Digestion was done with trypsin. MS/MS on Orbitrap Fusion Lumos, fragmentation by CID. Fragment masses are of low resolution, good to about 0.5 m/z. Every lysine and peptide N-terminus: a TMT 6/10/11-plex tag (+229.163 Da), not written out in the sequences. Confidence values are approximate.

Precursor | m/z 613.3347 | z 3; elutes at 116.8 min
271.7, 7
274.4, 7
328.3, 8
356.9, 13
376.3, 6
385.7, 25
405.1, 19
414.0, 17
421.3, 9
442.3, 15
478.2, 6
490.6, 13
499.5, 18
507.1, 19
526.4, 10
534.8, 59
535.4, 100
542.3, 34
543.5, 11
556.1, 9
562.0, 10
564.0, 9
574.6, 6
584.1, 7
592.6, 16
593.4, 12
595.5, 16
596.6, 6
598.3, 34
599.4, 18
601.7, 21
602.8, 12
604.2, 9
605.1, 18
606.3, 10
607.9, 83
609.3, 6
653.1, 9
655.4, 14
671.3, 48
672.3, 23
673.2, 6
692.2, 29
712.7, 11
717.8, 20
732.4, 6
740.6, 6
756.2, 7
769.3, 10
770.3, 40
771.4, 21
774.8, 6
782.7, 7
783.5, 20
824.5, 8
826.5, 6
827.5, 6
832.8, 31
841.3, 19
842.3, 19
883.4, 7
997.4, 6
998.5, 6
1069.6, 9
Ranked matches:
1. VIGVGGGGGNAVEHMVR	0.99
Mods: only the fixed ones
Chemical formula: C75[13C]4H133N24[15N]O23S
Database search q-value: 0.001
Precursor neutral mass: 1836.982 Da
Order taken from the database: V1-V4, M15-V16
Peak labels: 271.7 is y4^2, 405.1 is y3, 414.0 is b8^2, 421.3 is y7^2, 442.3 is b2 or b9^2, 478.2 is y8^2, 499.5 is b10^2 or b3, 507.1 is y9^2, 534.8 is b11^2, 535.4 is y10^2, 542.3 is y4, 543.5 is y4 iso1, 564.0 is y11^2, 592.6 is y12^2, 598.3 is b4, 599.4 is b4 iso1, 655.4 is b5, 671.3 is y5, 672.3 is y5 iso1, 717.8 is b14^2, 769.3 is b7, 770.3 is y6, 771.4 is y6 iso1, 826.5 is b8, 832.8 is b16^2, 841.3 is y7, 883.4 is b9, 997.4 is b10, 1069.6 is y10